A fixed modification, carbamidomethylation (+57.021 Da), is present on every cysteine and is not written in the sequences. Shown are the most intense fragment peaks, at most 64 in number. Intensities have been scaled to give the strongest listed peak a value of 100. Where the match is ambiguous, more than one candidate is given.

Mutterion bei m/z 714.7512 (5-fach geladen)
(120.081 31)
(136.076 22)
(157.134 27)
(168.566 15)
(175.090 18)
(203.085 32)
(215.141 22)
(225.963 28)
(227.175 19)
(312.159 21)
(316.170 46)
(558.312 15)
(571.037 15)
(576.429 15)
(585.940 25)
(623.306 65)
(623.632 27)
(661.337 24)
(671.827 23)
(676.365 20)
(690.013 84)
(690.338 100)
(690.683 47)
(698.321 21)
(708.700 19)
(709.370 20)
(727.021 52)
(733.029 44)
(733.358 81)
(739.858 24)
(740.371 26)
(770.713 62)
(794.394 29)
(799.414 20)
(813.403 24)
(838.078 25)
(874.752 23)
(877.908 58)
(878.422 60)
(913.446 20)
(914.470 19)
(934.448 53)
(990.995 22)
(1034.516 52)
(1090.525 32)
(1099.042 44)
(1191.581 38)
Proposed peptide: MALIQMGSVEEAIESLIEFHNHDLGENHHLR
Assignment confidence: probable
Close rivals: none
Mods: none
Elemental formula: C154H241N45O49S2
Monoisotopic mass: 3568.7191 Da
Precursor error: +0.1 ppm
Explained intensity: 53%
Bond coverage: 14 of 30
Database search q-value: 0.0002
Measured neutral mass: 3568.720 Da
Stretches of unproven order: M1-A2, I4-S8, V9-E11, H20-H22, D23-E26, N27-R31
Peaks accounted for: 690.013 = y17³⁺; 733.358 = y18³⁺ isotope; 623.306 = y15³⁺; 770.713 = y19³⁺; 877.908 = y14²⁺; 934.448 = y15²⁺; 1034.516 = y17²⁺; 316.170 = b3; 1099.042 = y18²⁺; 733.029 = y18³⁺; 203.085 = b2; 1090.525 = y9; 120.081 = imm F; 794.394 = y20³⁺; 813.403 = y13²⁺; 739.858 = y12²⁺; 990.995 = y16²⁺; 913.446 = y23³⁺; 676.365 = y5; 227.175 = internal LI; 175.090 = a2

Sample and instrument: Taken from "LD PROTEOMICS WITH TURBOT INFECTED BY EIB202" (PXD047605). Source organism: Scophthalmus maximus. Conditions of this sample: material: liver lipid droplets; time: 48 hours post-injection; treatment: PBS injection (control). Proteolysis: trypsin. The fragmentation method was HCD, and the measurements were made on Q Exactive HF.